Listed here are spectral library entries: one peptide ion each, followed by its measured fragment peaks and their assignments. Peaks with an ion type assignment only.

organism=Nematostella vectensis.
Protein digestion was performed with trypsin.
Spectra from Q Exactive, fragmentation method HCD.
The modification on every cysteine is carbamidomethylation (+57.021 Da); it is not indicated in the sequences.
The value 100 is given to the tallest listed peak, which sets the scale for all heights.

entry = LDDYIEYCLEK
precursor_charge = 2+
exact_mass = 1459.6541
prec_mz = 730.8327
mz:344.145 i:100 ion:b3+
mz:136.076 i:86 ion:immonium Y
mz:841.376 i:73 ion:y6+
mz:954.458 i:54 ion:y7+
mz:129.102 i:51 ion:y1-H2O+
mz:229.118 i:49 ion:b2+
mz:201.123 i:46 ion:a2+
mz:712.333 i:41 ion:y5+
mz:479.214 i:33 ion:a4+
mz:258.144 i:29 ion:y2-H2O+
mz:549.272 i:26 ion:y4+
mz:147.113 i:25 ion:y1+
mz:1232.542 i:25 ion:y9+
mz:133.043 i:19 ion:immonium C(cam)
mz:507.209 i:19 ion:b4+
mz:389.239 i:19 ion:y3+
mz:1117.521 i:18 ion:y8+
mz:130.087 i:16 ion:y1-NH3+
mz:1347.574 i:16 ion:y10+
Est. probability: 0.99

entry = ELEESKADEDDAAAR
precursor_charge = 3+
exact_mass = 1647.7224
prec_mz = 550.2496
mz:175.119 i:100 ion:y1+
mz:215.139 i:93 ion:a2+
mz:503.256 i:76 ion:y5+
mz:317.193 i:70 ion:y3+
mz:388.231 i:66 ion:y4+
mz:703.804 i:63 ion:y13++
mz:933.390 i:59 ion:y9+
mz:862.359 i:37 ion:y8+
mz:531.246 i:35 ion:y10++
Est. probability: 0.99

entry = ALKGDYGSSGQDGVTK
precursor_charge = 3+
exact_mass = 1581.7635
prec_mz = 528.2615
mz:129.102 i:100 ion:y1-H2O+
mz:704.356 i:42 ion:y7+
mz:248.161 i:37 ion:y2+
mz:136.076 i:34 ion:immonium Y
mz:157.133 i:33 ion:a2+
mz:519.276 i:30 ion:y5+
mz:791.386 i:25 ion:y8+
mz:147.113 i:23 ion:y1+
mz:404.250 i:21 ion:y4+
mz:130.086 i:13 ion:y1-NH3+
mz:185.129 i:12 ion:b2+
mz:647.338 i:11 ion:y6+
mz:230.150 i:9 ion:y2-H2O+
mz:485.272 i:9 ion:b5+
mz:145.061 i:9 ion:GS internal
mz:774.383 i:7 ion:b8-H2O+
mz:186.123 i:4 ion:KG internal
mz:353.182 i:4 ion:b7++
Est. probability: 0.99